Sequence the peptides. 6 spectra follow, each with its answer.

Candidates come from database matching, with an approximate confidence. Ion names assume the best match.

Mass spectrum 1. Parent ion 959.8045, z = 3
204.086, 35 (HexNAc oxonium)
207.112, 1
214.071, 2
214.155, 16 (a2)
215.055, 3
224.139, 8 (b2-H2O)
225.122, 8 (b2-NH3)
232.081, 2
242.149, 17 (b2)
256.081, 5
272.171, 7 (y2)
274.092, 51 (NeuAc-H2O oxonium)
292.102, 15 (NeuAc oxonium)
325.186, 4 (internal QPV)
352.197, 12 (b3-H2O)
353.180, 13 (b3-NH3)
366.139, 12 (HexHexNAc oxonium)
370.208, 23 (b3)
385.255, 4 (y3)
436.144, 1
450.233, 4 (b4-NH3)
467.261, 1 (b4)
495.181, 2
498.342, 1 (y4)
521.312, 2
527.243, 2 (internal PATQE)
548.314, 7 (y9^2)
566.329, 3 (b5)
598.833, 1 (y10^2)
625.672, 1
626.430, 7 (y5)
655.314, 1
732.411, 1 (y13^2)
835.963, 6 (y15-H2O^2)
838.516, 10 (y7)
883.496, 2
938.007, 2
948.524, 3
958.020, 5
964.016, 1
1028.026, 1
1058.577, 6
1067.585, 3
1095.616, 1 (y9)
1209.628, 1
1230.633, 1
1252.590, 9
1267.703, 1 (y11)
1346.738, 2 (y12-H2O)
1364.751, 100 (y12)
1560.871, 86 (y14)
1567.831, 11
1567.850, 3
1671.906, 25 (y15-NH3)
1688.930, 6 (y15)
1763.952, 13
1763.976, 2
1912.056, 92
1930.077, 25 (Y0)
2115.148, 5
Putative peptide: QLQPVPAT[Glycan:O-HexNAc1Hex1NeuAc2]QEPDKILPR (prob. 90%)

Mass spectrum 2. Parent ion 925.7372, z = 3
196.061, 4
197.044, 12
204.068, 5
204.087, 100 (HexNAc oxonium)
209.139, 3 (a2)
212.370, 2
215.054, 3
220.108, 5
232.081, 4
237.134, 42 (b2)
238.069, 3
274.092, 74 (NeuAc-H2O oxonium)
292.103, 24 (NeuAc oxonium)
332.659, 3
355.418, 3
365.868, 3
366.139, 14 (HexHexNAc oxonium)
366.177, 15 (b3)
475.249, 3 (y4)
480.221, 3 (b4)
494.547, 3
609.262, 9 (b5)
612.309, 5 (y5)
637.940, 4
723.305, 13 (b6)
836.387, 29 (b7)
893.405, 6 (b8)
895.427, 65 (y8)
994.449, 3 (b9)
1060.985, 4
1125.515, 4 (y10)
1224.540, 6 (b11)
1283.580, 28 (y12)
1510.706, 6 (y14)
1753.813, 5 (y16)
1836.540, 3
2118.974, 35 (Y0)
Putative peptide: VHENENIGTTEPGEHQEAK plus O-linked sugar of composition HexNAc1Hex1NeuAc1 (+656.228 Da), site not determined (prob. 90%)

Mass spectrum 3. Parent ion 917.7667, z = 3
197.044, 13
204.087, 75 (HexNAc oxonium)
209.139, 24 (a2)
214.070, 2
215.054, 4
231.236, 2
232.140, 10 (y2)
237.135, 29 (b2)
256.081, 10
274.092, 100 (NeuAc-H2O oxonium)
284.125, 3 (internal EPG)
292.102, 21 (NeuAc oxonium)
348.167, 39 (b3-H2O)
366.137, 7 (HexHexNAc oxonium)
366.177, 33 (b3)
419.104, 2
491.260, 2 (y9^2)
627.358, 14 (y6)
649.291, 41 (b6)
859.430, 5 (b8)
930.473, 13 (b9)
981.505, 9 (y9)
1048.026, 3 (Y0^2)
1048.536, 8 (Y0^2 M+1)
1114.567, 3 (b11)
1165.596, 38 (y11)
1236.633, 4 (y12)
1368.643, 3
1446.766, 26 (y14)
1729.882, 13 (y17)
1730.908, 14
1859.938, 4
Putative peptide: HVEPGEPLAPS[Glycan:O-HexNAc1Hex1NeuAc1]PQEPQAVGR (prob. 90%)

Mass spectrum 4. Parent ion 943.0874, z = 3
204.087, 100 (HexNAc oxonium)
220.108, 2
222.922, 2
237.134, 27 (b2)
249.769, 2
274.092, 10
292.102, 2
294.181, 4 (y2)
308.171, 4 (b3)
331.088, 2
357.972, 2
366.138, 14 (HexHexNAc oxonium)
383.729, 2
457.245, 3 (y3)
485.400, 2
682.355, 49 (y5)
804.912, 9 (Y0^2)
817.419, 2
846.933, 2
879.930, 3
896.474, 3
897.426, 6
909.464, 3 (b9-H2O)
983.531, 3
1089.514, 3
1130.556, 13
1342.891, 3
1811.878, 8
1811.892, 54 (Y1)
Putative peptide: VHAGNFSTIPQYFK, glycosylated (about 1216 Da of glycan, composition uncertain), taking the precursor as the M+2 isotope peak (prob. 90%)

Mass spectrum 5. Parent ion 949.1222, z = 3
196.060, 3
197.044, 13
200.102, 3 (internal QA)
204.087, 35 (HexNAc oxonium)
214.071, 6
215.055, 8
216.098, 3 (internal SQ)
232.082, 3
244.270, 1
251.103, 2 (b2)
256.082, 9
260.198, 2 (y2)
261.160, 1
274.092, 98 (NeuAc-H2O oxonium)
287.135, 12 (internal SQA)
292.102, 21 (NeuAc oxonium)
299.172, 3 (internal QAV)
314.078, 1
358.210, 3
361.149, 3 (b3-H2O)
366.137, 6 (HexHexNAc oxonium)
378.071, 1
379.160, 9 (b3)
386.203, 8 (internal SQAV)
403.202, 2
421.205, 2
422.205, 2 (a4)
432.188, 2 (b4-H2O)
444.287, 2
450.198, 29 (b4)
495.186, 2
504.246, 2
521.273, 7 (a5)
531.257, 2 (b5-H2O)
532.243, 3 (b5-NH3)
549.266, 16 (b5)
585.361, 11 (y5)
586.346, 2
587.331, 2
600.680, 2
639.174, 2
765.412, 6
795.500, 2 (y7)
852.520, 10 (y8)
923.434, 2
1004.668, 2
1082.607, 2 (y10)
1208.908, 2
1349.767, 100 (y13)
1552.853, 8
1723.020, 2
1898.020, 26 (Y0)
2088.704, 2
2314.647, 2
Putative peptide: YSQAVPAVTEGPIPEVLK, carrying O-linked sugar of composition HexNAc1Hex1NeuAc2 (+947.323 Da) at an undetermined site (prob. 90%)

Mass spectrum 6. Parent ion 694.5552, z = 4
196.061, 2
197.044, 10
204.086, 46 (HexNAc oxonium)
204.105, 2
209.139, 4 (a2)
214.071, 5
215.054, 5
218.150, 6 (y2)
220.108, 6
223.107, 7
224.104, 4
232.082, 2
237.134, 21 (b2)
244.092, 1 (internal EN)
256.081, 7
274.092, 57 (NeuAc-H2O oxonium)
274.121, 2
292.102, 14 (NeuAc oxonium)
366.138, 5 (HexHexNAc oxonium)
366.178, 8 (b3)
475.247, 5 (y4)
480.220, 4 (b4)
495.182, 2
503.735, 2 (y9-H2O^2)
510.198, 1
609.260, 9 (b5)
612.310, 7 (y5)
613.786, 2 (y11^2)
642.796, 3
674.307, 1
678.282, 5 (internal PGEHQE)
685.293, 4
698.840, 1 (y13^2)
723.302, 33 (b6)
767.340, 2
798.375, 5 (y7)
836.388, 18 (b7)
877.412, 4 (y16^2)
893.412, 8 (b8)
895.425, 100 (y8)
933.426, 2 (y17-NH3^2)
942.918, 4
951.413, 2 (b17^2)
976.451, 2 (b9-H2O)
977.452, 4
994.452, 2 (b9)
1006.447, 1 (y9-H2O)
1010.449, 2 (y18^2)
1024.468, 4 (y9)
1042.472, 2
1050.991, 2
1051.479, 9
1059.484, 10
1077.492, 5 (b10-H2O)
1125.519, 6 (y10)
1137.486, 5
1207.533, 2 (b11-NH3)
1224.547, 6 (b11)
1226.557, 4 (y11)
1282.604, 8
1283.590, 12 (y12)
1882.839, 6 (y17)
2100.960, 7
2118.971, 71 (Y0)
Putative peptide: VHENENIGTTEPGEHQEAK plus O-linked sugar of composition HexNAc1Hex1NeuAc1 (+656.228 Da), site not determined (prob. 90%)

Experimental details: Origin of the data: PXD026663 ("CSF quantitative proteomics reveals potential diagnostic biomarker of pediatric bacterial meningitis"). The sample analysed here came from Homo sapiens. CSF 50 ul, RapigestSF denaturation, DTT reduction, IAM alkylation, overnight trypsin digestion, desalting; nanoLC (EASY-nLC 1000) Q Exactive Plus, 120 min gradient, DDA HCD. Enzyme used for proteolysis: trypsin. Note that fragments of known charge are reported as if singly charged.